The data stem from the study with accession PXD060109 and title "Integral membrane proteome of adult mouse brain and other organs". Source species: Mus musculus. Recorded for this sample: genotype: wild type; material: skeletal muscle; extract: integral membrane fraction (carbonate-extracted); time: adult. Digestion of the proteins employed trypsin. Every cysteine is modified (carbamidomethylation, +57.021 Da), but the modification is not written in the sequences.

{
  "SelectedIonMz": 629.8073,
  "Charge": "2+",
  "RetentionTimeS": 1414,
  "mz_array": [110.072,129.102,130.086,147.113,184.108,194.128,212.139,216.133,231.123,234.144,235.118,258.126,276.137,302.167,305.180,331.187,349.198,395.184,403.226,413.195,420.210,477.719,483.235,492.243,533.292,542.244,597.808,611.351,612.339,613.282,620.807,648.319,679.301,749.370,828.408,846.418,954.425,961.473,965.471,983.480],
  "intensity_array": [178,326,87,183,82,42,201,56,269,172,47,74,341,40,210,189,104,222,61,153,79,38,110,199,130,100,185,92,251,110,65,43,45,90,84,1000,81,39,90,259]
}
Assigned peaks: 147.113 is y(1); 234.144 is y(2); 305.180 is y(3); 420.210 is y(4); 533.292 is y(5); 648.319 is y(6); 749.370 is y(7); 846.418 is y(8); 983.480 is y(9); 492.243 is y(9)^2+; 276.137 is b(2); 413.195 is b(3); 954.425 is b(8); 477.719 is b(8)^2+; 129.102 is y(1)-H2O; 130.086 is y(1)-NH3; 216.133 is y(2)-H2O; 828.408 is y(8)-H2O; 965.471 is y(9)-H2O; 483.235 is y(9)-H2O^2+; 212.139 is b(2)-CH4SO; 258.126 is b(2)-H2O; 349.198 is b(3)-CH4SO; 395.184 is b(3)-H2O; 961.473 is b(9)-CH4SO; 597.808 is precursor-CH4SO^2+; 620.807 is precursor-H2O^2+; 235.118 is internal-HP; 542.244 is internal-PTDLD; 613.282 is internal-PTDLDA; 110.072 is imm. H
Peptide call: M(ox)KHPTDLDASK
Certainty: confident
Runners-up: none
Molecular formula: C52H87N15O19S | Residues the ladder does not order: M1-K2